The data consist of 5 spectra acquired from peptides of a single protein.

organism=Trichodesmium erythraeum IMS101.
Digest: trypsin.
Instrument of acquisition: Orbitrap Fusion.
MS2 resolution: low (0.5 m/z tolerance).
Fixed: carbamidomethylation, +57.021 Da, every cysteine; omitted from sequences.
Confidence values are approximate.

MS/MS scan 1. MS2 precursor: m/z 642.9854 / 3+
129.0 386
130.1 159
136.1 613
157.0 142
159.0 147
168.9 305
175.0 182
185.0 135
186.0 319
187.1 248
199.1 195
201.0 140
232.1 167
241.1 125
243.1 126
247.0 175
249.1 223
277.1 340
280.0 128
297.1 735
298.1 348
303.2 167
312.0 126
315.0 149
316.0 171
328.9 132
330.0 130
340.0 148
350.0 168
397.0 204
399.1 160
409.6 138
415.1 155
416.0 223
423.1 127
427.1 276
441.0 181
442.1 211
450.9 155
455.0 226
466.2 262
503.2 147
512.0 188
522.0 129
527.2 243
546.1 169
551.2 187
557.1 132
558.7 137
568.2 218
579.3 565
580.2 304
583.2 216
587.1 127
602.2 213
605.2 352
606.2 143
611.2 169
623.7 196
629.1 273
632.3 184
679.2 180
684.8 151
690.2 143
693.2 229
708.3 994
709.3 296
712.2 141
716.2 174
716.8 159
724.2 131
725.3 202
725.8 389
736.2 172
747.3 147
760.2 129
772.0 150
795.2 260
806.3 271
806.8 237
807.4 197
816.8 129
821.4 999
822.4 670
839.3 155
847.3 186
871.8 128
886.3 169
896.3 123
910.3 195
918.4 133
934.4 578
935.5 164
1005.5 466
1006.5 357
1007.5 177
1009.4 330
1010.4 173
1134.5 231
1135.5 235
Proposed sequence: EGQYGEEEALLELYRK
Match probability: 99%
Ion assignments: y1-H2O+ at 129.0 | Y immonium at 136.1 | a2+ at 159.0 | b2-H2O+ at 168.9 | b3-H2O+ at 297.1 | y2+ at 303.2 | b3+ at 315.0 | y3+ at 466.2 | y8++ at 503.2 | y4+ at 579.3 | y10++ at 632.3 | y5-H2O+ at 690.2 | y5+ at 708.3 | y5+ isotope at 709.3 | y12++ at 725.8 | y13++ at 806.8 | y6+ at 821.4 | y6+ isotope at 822.4 | y7+ at 934.4 | y7+ isotope at 935.5 | y8+ at 1005.5 | y8+ isotope at 1006.5 | y9+ at 1134.5

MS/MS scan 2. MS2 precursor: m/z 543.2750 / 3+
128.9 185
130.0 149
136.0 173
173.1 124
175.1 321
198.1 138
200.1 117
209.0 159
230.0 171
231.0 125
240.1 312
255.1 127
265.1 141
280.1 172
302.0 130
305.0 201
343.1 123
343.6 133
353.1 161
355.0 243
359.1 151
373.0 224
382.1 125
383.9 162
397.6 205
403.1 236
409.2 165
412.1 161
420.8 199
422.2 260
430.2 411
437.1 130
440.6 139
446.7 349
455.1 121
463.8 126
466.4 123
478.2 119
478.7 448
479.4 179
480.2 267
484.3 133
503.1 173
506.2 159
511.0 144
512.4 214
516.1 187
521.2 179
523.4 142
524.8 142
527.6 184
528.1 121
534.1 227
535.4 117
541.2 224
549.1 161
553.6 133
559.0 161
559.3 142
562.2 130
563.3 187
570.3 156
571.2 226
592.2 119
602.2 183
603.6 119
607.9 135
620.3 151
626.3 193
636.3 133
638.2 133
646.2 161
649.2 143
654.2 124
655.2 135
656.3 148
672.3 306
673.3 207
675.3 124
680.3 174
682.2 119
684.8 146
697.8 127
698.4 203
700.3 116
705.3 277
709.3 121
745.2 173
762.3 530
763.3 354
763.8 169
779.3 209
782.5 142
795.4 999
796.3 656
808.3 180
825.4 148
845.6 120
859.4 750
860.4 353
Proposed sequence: EKGDELPPGANM[+15.9949]VVR
Match probability: 99%
Ion assignments: y1+ at 175.1 | b2-H2O+ at 240.1 | b4-H2O+ at 412.1 | b4+ or y8++ at 430.2 | y9++ at 478.7 | y10++ at 535.4 | b5-H2O+ at 541.2 | b6-H2O+ at 654.2 | b6-NH3+ at 655.2 | b6+ at 672.3 | y6+ at 705.3 | y7+ at 762.3 | y8+ at 859.4 | y8+ isotope at 860.4

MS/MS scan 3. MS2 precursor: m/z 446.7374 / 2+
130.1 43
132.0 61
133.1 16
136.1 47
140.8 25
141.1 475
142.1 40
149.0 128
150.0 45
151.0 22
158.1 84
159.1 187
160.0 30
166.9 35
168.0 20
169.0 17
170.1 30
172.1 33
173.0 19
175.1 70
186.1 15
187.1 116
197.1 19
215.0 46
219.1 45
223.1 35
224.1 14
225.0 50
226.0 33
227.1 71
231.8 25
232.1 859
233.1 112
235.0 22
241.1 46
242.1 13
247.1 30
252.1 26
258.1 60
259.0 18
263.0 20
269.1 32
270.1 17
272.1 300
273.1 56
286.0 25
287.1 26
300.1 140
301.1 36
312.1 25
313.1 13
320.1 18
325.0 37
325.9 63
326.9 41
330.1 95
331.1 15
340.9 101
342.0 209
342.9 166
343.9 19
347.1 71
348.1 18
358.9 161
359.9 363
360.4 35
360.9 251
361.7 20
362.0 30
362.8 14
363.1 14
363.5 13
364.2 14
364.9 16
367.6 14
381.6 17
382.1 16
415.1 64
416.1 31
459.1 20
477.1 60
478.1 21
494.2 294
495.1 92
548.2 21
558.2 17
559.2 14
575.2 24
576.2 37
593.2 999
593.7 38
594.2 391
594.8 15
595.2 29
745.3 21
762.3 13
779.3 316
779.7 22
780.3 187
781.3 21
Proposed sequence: IWVFDGR
Match probability: 99%
Ion assignments: y1-NH3+ at 158.1 | W immonium at 159.1 | y1+ at 175.1 | y2-NH3+ at 215.0 | y2+ at 232.1 | a2+ at 272.1 | b2+ at 300.1 | y3-NH3+ at 330.1 | y3+ at 347.1 | y4+ at 494.2 | y4+ isotope at 495.1 | y5-NH3+ at 576.2 | y5+ at 593.2 | y6+ at 779.3

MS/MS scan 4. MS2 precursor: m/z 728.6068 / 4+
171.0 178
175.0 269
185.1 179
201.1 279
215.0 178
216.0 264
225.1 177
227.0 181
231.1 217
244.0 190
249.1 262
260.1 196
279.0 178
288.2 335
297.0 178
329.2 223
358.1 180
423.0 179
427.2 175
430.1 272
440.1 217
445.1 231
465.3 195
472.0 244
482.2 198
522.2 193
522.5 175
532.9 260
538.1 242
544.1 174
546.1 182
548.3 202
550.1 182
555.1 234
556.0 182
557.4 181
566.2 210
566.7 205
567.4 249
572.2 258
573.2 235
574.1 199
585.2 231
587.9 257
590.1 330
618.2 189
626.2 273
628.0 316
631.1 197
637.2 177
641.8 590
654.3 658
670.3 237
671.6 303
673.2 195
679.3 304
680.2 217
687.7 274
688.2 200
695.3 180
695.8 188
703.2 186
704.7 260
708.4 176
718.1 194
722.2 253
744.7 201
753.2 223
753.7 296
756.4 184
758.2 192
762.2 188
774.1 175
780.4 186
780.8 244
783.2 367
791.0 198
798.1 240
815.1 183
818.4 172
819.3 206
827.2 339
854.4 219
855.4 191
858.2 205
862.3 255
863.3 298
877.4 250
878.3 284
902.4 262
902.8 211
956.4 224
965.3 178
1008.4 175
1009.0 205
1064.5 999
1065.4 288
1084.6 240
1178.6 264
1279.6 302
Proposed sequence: EFFGSSQLSQFMDQTNPLAELTHKR
Match probability: 99%
Ion assignments: y1+ at 175.0 | y3+ at 440.1 | y9++ at 532.9 | b5-H2O+ at 550.1 | y10++ at 590.1 | b6-H2O+ at 637.2 | y5+ at 654.3 | b12++ or y12-H2O++ at 695.3 | b7+ at 783.2 | y14++ at 827.2 | y7+ at 854.4 | b8-H2O+ at 878.3 | b9-H2O+ or y16++ at 965.3 | y17++ at 1008.4 | y9+ at 1064.5 | y9+ isotope at 1065.4 | y10+ at 1178.6 | y11+ at 1279.6

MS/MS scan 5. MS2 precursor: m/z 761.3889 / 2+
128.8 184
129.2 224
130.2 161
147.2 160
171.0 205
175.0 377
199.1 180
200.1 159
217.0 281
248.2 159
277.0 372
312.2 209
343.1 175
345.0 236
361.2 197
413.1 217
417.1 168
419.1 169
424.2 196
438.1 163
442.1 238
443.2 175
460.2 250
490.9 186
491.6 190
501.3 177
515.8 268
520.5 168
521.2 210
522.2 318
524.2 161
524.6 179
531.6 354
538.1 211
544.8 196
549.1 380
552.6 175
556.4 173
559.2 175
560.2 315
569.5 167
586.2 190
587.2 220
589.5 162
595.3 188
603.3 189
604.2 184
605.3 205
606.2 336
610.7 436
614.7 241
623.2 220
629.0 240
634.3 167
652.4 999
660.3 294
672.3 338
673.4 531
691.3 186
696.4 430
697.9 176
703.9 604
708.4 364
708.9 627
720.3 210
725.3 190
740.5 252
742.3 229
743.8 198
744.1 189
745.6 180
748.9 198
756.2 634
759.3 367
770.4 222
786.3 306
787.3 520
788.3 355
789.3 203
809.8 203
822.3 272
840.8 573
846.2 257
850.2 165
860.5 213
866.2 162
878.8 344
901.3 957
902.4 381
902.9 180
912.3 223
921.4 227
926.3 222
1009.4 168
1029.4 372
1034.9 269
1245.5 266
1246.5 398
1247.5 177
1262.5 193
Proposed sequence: FETDKNDLVWVR
Match probability: 99%
Ion assignments: y1+ at 175.0 | b2+ at 277.0 | y3+ at 460.2 | y4+ at 559.2 | b5-H2O+ at 603.3 | y10++ at 623.2 | y5+ at 672.3 | y6-NH3+ at 770.4 | y6+ at 787.3 | a7+ at 822.3 | b7+ at 850.2 | y7+ at 901.3 | y7+ isotope at 902.4 | y8+ at 1029.4 | y10+ at 1245.5

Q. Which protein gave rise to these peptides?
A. DNA-directed RNA polymerase subunit beta (rpoB, Q110H1).

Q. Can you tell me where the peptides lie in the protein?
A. FETDKNDLVWVR (167-178), EGQYGEEEALLELYRK (218-233), EFFGSSQLSQFMDQTNPLAELTHKR (368-392), EKGDELPPGANMVVR (796-810), IWVFDGR (930-936).

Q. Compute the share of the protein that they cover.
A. Of the 1102 residues in the protein, the peptides cover 75, or 7%.